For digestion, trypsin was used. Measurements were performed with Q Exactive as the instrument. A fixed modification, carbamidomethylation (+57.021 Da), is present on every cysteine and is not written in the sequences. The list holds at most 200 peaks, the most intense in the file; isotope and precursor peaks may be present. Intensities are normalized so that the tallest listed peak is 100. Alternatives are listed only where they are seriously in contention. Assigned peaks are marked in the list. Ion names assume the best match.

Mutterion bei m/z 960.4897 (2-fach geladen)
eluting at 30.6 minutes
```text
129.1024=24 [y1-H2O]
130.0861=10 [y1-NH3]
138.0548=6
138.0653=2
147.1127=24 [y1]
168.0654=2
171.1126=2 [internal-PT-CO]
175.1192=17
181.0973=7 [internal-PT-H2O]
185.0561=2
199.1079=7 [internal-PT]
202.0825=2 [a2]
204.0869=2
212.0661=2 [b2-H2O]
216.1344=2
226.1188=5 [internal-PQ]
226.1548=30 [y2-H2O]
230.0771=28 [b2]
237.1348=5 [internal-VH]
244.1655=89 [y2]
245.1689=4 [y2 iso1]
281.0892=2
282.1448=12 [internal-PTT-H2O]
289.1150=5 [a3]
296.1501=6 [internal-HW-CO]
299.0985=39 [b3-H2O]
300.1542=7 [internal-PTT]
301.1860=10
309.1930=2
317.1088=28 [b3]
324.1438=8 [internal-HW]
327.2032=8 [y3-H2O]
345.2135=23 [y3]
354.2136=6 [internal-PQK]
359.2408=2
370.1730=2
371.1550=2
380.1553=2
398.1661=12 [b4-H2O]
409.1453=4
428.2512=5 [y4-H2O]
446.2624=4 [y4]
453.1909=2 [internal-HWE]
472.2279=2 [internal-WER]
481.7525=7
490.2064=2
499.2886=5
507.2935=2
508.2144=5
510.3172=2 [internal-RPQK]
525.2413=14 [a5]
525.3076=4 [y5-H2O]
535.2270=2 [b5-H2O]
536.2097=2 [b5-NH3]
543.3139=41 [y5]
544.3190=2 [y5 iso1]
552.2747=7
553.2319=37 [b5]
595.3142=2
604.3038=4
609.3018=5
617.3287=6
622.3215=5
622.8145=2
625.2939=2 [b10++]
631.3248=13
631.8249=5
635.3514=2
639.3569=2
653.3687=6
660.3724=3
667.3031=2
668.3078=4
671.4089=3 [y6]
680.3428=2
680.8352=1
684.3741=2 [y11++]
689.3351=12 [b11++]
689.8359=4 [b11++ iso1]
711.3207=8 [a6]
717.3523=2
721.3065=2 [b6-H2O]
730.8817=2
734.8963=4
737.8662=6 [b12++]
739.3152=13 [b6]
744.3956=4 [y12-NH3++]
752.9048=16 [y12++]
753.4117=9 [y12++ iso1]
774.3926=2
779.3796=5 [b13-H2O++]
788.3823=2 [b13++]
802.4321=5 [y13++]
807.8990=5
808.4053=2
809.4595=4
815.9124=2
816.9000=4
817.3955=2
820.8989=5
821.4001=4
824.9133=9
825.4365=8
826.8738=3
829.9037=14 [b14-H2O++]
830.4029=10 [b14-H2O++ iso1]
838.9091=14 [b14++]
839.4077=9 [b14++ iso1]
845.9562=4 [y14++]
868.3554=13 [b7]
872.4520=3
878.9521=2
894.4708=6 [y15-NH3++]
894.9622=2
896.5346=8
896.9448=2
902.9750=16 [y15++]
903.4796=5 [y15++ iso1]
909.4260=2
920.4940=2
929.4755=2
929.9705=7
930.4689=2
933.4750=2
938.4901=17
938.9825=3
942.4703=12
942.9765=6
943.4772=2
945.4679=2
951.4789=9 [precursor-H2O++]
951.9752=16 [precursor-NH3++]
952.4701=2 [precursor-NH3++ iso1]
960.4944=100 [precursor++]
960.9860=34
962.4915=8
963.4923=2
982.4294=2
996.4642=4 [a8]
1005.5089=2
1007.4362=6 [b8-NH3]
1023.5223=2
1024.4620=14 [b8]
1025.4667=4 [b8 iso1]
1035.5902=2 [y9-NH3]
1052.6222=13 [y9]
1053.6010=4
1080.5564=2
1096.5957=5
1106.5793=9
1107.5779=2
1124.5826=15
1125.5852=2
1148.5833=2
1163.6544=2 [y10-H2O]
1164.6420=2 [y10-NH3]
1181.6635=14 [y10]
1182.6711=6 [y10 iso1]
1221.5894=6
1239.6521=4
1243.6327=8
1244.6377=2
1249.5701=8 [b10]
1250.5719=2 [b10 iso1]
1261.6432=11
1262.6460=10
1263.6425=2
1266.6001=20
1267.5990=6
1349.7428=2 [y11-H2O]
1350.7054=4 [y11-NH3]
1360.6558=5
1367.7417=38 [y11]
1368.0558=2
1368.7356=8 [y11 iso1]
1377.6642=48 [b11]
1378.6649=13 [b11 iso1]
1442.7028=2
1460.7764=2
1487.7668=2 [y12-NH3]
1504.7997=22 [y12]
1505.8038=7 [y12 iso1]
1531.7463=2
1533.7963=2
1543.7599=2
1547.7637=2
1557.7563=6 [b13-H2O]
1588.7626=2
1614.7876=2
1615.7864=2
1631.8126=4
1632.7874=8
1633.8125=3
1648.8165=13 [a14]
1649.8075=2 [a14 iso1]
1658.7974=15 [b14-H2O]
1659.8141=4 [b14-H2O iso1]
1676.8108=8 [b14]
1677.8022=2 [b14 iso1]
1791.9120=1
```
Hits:
#1 DNSVHWERPQKPTTPK, 99%
PTMs: none; Chemical formula: C84H130N26O26; Precursor error: -0.1 ppm; Bonds covered: 14 of 15; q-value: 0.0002; Residues the ladder does not order: P9-Q10